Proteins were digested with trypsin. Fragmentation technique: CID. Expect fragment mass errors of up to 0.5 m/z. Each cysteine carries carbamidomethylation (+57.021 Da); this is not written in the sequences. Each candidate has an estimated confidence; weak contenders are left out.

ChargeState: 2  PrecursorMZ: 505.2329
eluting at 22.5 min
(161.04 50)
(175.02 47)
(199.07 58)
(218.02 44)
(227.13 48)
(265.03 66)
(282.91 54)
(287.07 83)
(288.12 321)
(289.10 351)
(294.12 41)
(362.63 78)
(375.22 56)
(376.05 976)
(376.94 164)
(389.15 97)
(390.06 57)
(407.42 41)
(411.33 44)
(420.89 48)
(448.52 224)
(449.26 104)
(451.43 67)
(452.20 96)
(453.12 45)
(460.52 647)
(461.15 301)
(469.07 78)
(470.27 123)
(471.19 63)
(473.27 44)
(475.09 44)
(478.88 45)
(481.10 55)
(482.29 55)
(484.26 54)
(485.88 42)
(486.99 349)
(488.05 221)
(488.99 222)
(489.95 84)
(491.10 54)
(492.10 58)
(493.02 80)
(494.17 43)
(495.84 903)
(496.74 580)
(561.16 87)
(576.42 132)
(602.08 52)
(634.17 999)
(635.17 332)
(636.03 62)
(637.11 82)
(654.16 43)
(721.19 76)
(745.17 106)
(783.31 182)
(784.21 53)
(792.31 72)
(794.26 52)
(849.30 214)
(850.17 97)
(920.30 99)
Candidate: YTPSGQSGAAA (0.98)
Mods: none; Formula: C42H64N12O17; Theoretical neutral mass: 1008.4512 Da; Precursor mass error: +0.0 ppm; Explained intensity: 46%; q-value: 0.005; Neutral mass: 1008.451 Da; Cleavage: one end was not made by the enzyme; Residues whose order the peaks leave open: Y1-T2, P3-S4, G5-Q6, G8-A9
Peak identities: 161.04 (y(2)), 289.10 (y(4)), 376.05 (y(5)), 561.16 (y(7)), 745.17 (y(9)), 265.03 (b(2)), 449.26 (b(4)), 634.17 (b(6)), 721.19 (b(7)), 849.30 (b(9)), 920.30 (b(10)), 495.84 (p-H2O(2+)), 376.94 (y(5) isotope), 635.17 (b(6) isotope), 850.17 (b(9) isotope)